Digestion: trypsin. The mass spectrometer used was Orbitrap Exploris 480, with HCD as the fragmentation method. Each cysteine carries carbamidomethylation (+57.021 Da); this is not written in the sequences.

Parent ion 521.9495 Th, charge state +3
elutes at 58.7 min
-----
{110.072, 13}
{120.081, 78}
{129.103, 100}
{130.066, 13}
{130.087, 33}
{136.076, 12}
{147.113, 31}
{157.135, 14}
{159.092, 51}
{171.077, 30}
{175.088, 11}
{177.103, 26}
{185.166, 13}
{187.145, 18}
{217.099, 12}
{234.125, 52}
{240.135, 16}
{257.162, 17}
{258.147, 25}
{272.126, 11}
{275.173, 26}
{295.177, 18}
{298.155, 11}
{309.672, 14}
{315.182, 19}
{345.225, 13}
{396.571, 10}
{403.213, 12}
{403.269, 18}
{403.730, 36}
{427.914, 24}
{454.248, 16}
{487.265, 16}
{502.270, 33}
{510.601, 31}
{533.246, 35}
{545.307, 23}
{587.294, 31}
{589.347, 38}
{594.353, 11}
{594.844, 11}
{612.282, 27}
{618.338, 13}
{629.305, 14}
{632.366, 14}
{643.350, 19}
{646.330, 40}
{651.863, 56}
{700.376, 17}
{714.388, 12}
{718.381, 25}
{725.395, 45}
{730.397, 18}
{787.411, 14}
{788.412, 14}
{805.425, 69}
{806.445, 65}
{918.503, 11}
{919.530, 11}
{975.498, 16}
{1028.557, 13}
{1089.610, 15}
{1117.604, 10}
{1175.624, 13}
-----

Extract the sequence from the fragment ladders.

Precursor neutral mass is 1562.827 Da (m/z 521.9495, charge state 3+).

y series, reading in from the C-terminus, initial value water plus a proton (19.018):
y1 147.113: +128.095 = K
y2 275.173: +128.060 = Q
y3 403.269: +128.096 = K
y4 589.347: +186.078 = W
y5 718.381: +129.034 = E
y6 805.425: +87.044 = S
y7 918.503: +113.078 = L/I
Step from the last y ion to MH+: 645.33 = a gap (residues unknown)

b series | from N-terminus | start H+ (1.007):
b ion 533.246: +532.239 = a gap (residues unknown)
b ion 646.330: +113.084 = L/I
b ion 975.498: +329.168 = a gap (residues unknown)

Result: <532.239>LLSEWKQK, incomplete where a mass is shown. Each L may be isoleucine.

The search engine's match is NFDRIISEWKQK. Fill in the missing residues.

The gap of 532.239 is NFDR, calculated 532.239.
Calculated mass 1562.821 Da; observed 1562.827 Da.

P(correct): 99%
Explained peaks: y1 = 147.113; y2 = 275.173; y3 = 403.269; y4 = 589.347; y4^2+ = 295.177; y5 = 718.381; y6 = 805.425; y6^2+ = 403.213; y7 = 918.503; y9^2+ = 594.353; y9^3+ = 396.571; y10^2+ = 651.863; y11^2+ = 725.395; b4 = 533.246; b5 = 646.330; b8 = 975.498; y1-18 = 129.103; y1-17 = 130.087; y2-18 = 257.162; y2-17 = 258.147; y5-18 = 700.376; y6-18 = 787.411; y10-17^2+ = 643.350; b5-17 = 629.305; a2 = 234.125; a5 = 618.338; internal WK = 315.182; imm. F = 120.081; imm. W = 159.092; y6-18 iso1 = 788.412